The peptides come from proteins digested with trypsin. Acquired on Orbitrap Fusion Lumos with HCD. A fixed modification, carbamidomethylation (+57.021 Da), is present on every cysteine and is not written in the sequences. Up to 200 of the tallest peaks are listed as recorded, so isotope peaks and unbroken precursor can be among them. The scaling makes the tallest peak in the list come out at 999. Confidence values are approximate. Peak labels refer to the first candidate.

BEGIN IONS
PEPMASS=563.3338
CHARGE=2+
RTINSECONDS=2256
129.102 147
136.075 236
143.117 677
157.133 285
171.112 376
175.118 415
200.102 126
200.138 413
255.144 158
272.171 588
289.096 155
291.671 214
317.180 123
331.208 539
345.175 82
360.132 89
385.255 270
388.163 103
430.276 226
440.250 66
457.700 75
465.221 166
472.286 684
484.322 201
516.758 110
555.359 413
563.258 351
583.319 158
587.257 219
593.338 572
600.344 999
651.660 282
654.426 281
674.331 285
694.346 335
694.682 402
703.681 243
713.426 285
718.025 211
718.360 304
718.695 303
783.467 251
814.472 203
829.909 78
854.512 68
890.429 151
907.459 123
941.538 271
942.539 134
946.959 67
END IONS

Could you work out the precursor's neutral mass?
Taking the proton mass 1.00728 off the m/z and then multiplying by 2 gives 1124.653 Da.

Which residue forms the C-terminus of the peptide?
Arginine, i.e. R.

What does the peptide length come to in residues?
11 amino acid residues.

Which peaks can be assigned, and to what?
{"175.12": "y_1", "272.17": "y_2", "385.26": "y_3", "484.32": "y_4", "555.36": "y_5", "654.43": "y_6", "783.47": "y_7", "854.51": "y_8", "941.54": "y_9", "255.14": "y_2-NH3", "157.13": "a_2", "942.54": "y_9 iso1"}

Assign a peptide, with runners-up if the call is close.
  ALSAEVAVIPR (confidence 99%)
Further peaks fit a co-eluting peptide: NICQACETLQSIPR (3+), giving b_3 388.16, y_4 472.29, b_5 587.26, y_5 600.34, y_6 713.43, y_7 814.47